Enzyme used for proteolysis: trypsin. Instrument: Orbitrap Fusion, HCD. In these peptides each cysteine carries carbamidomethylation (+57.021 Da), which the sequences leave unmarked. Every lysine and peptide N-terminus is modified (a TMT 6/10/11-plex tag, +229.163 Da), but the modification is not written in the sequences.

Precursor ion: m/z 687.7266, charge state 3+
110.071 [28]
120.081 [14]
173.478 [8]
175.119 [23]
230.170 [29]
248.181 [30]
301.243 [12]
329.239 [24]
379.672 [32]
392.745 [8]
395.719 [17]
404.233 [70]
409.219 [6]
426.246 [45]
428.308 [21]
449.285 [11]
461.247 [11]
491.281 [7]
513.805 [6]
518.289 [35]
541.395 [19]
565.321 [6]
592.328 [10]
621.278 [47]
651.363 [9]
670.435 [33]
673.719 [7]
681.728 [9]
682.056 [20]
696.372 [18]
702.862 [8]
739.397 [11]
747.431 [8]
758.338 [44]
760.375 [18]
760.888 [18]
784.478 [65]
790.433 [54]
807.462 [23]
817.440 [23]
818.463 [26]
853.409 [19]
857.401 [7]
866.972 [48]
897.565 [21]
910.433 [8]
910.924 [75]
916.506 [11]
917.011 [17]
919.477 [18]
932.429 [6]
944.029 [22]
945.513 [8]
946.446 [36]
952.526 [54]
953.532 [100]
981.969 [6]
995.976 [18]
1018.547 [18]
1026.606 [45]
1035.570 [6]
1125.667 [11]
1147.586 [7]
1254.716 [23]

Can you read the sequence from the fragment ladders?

The precursor at m/z 687.7266 with charge 3+ has a neutral mass of 2060.158 Da.

The y ions, taken from the C-terminus, build up from water plus a proton (19.018):
y1 175.119: +156.101 = R
y ion 426.246: +251.127 = unidentified residues
y ion 807.462: +381.216 = unidentified residues
y ion 1035.570: +228.108 = a gap, perhaps D + L/I, or E + V, or M + P
Mass difference, last y ion to MH+: 1025.60 = unidentified residues

b series (read from the N-terminus; start 1.007, a proton):
b1 329.239: +328.232 = V with the terminal +229.16
b2 428.308: +99.069 = V
b3 541.395: +113.087 = L/I
b4 670.435: +129.040 = E
b5 784.478: +114.043 = N
b6 897.565: +113.087 = L/I
b7 1026.606: +129.041 = E
b8 1125.667: +99.061 = V
b9 1254.716: +129.049 = E

Reading, N- to C-terminus: VVLENLEVE[381.216 Da][251.127 Da]R (unresolved stretches are given as masses). L stands for leucine or isoleucine, which have the same mass.

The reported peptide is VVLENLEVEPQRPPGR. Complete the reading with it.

Gap 381.216 -> PQR (381.212)
Gap 251.127 -> PPG (251.127)
Its calculated mass is 2060.158 Da, and the precursor gives 2060.158.

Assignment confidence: 99%
Identified fragments:
| m/z | ion |
|---|---|
| 175.119 | y1 |
| 230.170 | intact tag |
| 301.243 | a1 |
| 329.239 | b1 |
| 395.719 | y7-NH3++ |
| 404.233 | y7++ |
| 409.219 | y4-NH3 |
| 426.246 | y4 |
| 428.308 | b2 |
| 518.289 | y9++ |
| 541.395 | b3 |
| 565.321 | y5-NH3 |
| 670.435 | b4 |
| 681.728 | precursor-H2O+++ |
| 682.056 | precursor-NH3+++ |
| 696.372 | y12++ |
| 760.888 | y13++ |
| 784.478 | b5 |
| 790.433 | y7-NH3 |
| 807.462 | y7 |
| 817.440 | y14++ |
| 818.463 | b12++ |
| 866.972 | y15++ |
| 897.565 | b6 |
| 919.477 | y8-NH3 |
| 944.029 | b15++ |
| 1018.547 | y9-NH3 |
| 1026.606 | b7 |
| 1035.570 | y9 |
| 1125.667 | b8 |
| 1147.586 | y10-NH3 |
| 1254.716 | b9 |